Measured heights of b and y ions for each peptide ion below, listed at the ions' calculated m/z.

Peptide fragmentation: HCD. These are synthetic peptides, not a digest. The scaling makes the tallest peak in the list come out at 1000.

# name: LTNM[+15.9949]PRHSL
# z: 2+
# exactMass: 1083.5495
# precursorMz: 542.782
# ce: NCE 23
* x=219.134 y=271 = y2
* x=329.182 y=181 = b3
* x=435.716 y=507 = y7^2+
* x=476.217 y=223 = b4
* x=477.235 y=542 = b8^2+
* x=486.240 y=1000 = y8^2+
* x=609.347 y=617 = y5
* x=756.382 y=217 = y6
* x=870.425 y=262 = y7
//

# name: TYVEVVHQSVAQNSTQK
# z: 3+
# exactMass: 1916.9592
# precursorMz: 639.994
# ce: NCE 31
* x=147.113 y=49 = y1
* x=265.118 y=530 = b2
* x=275.171 y=45 = y2
* x=364.187 y=45 = b3
* x=376.219 y=54 = y3
* x=463.251 y=65 = y4
* x=493.229 y=31 = b4
* x=577.294 y=109 = y5
* x=592.298 y=18 = b5
* x=614.307 y=375 = y11^2+
* x=663.842 y=159 = y12^2+
* x=705.353 y=92 = y6
* x=713.376 y=142 = y13^2+
* x=776.390 y=258 = y7
* x=777.897 y=383 = y14^2+
* x=827.431 y=1000 = y15^2+
* x=828.425 y=24 = b7
* x=875.458 y=83 = y8
* x=908.963 y=70 = y16^2+
* x=962.490 y=256 = y9
* x=1043.516 y=16 = b9
* x=1090.549 y=192 = y10
* x=1227.608 y=148 = y11
* x=1326.676 y=37 = y12
//

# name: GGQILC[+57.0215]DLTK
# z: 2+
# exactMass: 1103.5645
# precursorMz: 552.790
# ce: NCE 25
* x=115.050 y=80 = b2
* x=147.113 y=60 = y1
* x=243.109 y=672 = b3
* x=248.160 y=89 = y2
* x=318.655 y=2 = y5^2+
* x=356.193 y=227 = b4
* x=361.245 y=35 = y3
* x=375.197 y=36 = y6^2+
* x=431.739 y=17 = y7^2+
* x=469.277 y=86 = b5
* x=476.271 y=83 = y4
* x=495.768 y=58 = y8^2+
* x=524.279 y=8 = y9^2+
* x=629.308 y=15 = b6
* x=636.302 y=539 = y5
* x=744.334 y=9 = b7
* x=749.386 y=1000 = y6
* x=857.419 y=19 = b8
* x=862.470 y=533 = y7
* x=958.466 y=13 = b9
* x=990.529 y=8 = y8
//

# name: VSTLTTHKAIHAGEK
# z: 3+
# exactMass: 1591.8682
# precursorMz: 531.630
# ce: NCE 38
* x=147.113 y=1000 = y1
* x=187.108 y=489 = b2
* x=333.177 y=527 = y3
* x=404.214 y=874 = y4
* x=495.778 y=481 = y9^2+
* x=541.273 y=566 = y5
* x=546.301 y=356 = y10^2+
* x=596.825 y=490 = y11^2+
* x=653.367 y=426 = y12^2+
* x=654.357 y=376 = y6
* x=703.891 y=430 = y13^2+
* x=725.394 y=821 = y7
* x=747.407 y=810 = y14^2+
* x=853.489 y=615 = y8
* x=990.548 y=208 = y9
* x=1091.596 y=286 = y10
* x=1192.643 y=178 = y11
//

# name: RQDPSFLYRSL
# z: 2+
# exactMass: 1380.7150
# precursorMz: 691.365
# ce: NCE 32
* x=132.102 y=8 = y1
* x=219.134 y=30 = y2
* x=285.167 y=29 = b2
* x=375.235 y=12 = y3
* x=400.194 y=1000 = b3
* x=422.719 y=5 = b7^2+
* x=491.771 y=3 = y8^2+
* x=497.247 y=3 = b4
* x=504.251 y=8 = b8^2+
* x=538.298 y=15 = y4
* x=582.301 y=105 = b9^2+
* x=584.279 y=20 = b5
* x=625.817 y=36 = b10^2+
* x=651.382 y=13 = y5
* x=731.347 y=68 = b6
* x=798.451 y=10 = y6
* x=844.431 y=91 = b7
* x=885.483 y=6 = y7
* x=982.536 y=721 = y8
* x=1007.495 y=32 = b8
* x=1097.563 y=21 = y9
* x=1225.621 y=32 = y10
//

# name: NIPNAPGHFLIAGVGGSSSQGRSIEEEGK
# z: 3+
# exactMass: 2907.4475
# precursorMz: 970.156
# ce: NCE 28
* x=147.113 y=66 = y1
* x=204.134 y=171 = y2
* x=228.134 y=235 = b2
* x=325.187 y=40 = b3
* x=333.177 y=77 = y3
* x=462.219 y=62 = y4
* x=510.267 y=95 = b5
* x=591.262 y=44 = y5
* x=725.842 y=54 = y14^2+
* x=754.353 y=129 = y15^2+
* x=803.887 y=31 = y16^2+
* x=832.398 y=131 = y17^2+
* x=867.916 y=126 = y18^2+
* x=924.458 y=119 = y19^2+
* x=948.469 y=102 = b9
* x=981.000 y=141 = y20^2+
* x=981.495 y=110 = b21^2+
* x=1054.535 y=179 = y21^2+
* x=1123.064 y=119 = y22^2+
* x=1132.559 y=51 = y10
* x=1151.575 y=78 = y23^2+
* x=1174.637 y=84 = b11
* x=1200.101 y=963 = y24^2+
* x=1219.591 y=56 = y11
* x=1235.620 y=247 = y25^2+
* x=1288.646 y=49 = b26^2+
* x=1292.641 y=144 = y26^2+
* x=1306.623 y=44 = y12
* x=1341.167 y=1000 = y27^2+
* x=1353.167 y=38 = b27^2+
* x=1393.655 y=54 = y13
* x=1450.677 y=36 = y14
* x=1507.698 y=163 = y15
* x=1663.788 y=79 = y17
* x=1734.825 y=75 = y18
* x=1847.909 y=33 = y19
* x=1960.993 y=37 = y20
//